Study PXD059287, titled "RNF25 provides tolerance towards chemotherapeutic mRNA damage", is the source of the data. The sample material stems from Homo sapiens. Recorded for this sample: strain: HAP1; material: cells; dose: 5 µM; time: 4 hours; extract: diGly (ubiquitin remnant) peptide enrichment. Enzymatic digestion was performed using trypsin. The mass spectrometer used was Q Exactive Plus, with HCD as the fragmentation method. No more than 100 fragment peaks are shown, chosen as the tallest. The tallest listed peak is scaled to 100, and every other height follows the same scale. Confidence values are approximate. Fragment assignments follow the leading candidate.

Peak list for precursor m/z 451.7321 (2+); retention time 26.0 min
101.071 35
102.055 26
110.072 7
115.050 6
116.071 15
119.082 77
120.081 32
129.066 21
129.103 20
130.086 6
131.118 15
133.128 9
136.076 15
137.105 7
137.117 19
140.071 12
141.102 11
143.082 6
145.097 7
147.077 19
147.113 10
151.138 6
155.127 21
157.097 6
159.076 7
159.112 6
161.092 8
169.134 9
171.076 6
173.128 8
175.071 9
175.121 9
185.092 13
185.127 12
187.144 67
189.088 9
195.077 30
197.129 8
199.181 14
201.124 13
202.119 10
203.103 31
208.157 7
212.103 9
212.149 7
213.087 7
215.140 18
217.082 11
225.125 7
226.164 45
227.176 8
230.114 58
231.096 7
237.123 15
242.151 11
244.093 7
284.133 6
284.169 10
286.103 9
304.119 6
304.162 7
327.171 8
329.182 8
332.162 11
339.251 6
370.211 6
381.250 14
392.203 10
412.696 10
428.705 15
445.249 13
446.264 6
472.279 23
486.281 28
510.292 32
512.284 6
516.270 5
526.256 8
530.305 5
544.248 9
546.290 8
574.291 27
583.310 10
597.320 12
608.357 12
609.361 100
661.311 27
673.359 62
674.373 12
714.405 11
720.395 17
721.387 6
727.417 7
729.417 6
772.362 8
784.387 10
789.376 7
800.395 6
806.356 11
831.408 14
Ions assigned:
185.13 y1
332.16 y2
445.25 y3
574.29 y4
673.36 y5
230.11 b2
329.18 b3
381.25 y3-CH4SO
510.29 y4-CH4SO
609.36 y5-CH4SO
784.39 y6-NH3
392.20 y6-H2O++
212.10 b2-H2O
213.09 b2-NH3
202.12 a2
101.07 imm. Q
102.06 imm. E
Top candidate: TQVELM[Oxidation]R[Label:13C(6)15N(4)] (fairly confident, 90%)
Calculated mass: 901.4567 Da
Mass error: -7.8 ppm
Matched intensity: 29%
Bonds covered: 5 of 6
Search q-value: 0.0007